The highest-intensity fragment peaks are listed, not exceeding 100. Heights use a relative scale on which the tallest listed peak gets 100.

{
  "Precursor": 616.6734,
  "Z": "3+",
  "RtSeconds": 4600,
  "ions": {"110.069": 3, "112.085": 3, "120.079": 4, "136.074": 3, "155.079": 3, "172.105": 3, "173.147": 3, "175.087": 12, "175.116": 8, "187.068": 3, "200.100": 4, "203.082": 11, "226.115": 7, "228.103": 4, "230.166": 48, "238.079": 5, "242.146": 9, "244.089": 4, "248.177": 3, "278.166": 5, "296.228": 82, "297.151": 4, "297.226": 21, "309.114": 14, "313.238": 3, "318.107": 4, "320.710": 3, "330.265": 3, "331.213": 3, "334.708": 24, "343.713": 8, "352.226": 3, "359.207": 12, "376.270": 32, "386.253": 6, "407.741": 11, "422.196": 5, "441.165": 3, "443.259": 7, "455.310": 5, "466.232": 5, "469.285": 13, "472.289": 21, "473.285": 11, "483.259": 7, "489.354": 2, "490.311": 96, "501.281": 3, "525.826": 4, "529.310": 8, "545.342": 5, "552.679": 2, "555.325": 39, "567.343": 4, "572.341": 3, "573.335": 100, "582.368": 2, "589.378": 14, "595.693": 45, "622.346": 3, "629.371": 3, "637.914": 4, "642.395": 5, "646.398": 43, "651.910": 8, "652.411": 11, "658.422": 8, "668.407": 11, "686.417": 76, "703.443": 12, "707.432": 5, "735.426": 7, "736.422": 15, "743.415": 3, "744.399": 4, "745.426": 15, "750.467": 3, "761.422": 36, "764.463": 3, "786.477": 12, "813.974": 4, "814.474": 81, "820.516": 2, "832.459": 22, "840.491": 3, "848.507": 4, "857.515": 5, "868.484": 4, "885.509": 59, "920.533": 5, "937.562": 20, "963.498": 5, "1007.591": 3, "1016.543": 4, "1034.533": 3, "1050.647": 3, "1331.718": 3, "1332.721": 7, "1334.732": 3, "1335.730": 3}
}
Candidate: [+229.1629]-ELTLQAMADGVNK[+229.1629]
Match probability: 99%
Mods: a TMT 6/10/11-plex tag on the N-terminus and a TMT 6/10/11-plex tag on K13
Bonds covered: 12 of 12
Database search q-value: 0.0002
Taxon: Mus musculus
Precursor neutral mass: 1846.998 Da
Stretches of unproven order: none
Ion assignments:
y1 376.270
y2 490.311
y3 589.378
y4 646.398
y5 761.422
y6 832.459
y7 963.498
y8 1034.533
b1 359.207
b2 472.289
b3 573.335
b4 686.417
b5 814.474
b6 885.509
b7 1016.543
y2-NH3 473.285
y4-NH3 629.371
y5-H2O 743.415
y5-NH3 744.399
b3-H2O 555.325
b4-H2O 668.407
b6-NH3 868.484
a1 331.213
a3 545.342
a4 658.422
a5 786.477
a6 857.515
internal QA-CO 172.105
internal AM-CO 175.087
internal AD 187.068
internal QA 200.100
internal AM 203.082
internal LQ 242.146
internal ADG 244.089
internal MAD 318.107
tag ion 230.166

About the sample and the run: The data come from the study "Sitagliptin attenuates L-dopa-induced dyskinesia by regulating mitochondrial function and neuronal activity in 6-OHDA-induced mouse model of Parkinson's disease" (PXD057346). The analysed material came from Mus musculus. Sample details: run type: fraction series; material: striatum; mixed conditions: vehicle + L-dopa and sitagliptin + L-dopa; fraction: fraction 03. Protease for the digest: trypsin. Fragmentation: HCD; instrument: Orbitrap Exploris 240.